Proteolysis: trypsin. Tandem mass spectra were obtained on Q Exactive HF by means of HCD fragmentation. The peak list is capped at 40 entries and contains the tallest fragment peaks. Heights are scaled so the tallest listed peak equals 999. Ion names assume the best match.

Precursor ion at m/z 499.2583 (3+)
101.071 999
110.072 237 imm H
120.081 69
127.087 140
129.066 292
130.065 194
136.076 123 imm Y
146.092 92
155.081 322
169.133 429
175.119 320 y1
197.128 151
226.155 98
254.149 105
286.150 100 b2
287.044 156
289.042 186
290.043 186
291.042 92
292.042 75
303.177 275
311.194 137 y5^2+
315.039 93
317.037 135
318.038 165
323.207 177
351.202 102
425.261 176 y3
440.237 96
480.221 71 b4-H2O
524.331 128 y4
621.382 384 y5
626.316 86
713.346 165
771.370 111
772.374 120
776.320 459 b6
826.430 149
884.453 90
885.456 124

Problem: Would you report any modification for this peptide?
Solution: No, none.

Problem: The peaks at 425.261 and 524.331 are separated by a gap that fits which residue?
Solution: Gap of 99.070 observed, consistent with residue mass 99.068 for valine (V).

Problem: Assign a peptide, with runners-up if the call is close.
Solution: ERPDYDVPVHLR
P(correct): 0.99

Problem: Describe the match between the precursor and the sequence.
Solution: With a calculated m/z of 499.2599, the error comes to -3.2 ppm.